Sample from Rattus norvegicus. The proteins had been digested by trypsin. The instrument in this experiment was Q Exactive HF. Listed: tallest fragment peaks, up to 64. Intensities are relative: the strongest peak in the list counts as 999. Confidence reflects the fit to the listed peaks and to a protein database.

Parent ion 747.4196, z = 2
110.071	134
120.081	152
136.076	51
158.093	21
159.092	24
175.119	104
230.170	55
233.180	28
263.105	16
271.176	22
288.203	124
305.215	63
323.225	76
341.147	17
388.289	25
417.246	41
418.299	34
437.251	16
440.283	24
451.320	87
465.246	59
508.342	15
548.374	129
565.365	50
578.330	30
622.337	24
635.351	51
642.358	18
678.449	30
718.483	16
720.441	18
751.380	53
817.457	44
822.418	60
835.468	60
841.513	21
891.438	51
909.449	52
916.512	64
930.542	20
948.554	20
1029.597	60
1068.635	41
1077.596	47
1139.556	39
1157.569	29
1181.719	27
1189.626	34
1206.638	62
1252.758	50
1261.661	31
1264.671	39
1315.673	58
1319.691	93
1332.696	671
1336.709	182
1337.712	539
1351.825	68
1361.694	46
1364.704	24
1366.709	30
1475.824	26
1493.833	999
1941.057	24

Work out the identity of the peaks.
175.119 [y1 +R], 288.203 [y2 +L], 417.246 [y3 +E], 916.512 [y8], 1029.597 [y9 +L], 465.246 [b1 +[TMTpro]-C[Carbamidomethyl]], 578.330 [b2 +L], 635.351 [b3 +G], 835.468 [b5 +IS], 948.554 [b6 +L], 1077.596 [b7 +E], 1206.638 [b8 +E], 158.093 [y1-17], 271.176 [y2-17], 817.457 [b5-18], 930.542 [b6-18], 437.251 [a1], 1493.833 [parent], 305.215 [whole tag]

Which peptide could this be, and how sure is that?
[TMTpro]-C[Carbamidomethyl]LGISLEELR 99%

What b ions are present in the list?
b1, b2, b3, b5, b6, b7 and b8.

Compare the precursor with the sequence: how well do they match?
The theoretical value, m/z 747.4195, yields a relative error of +0.2 ppm.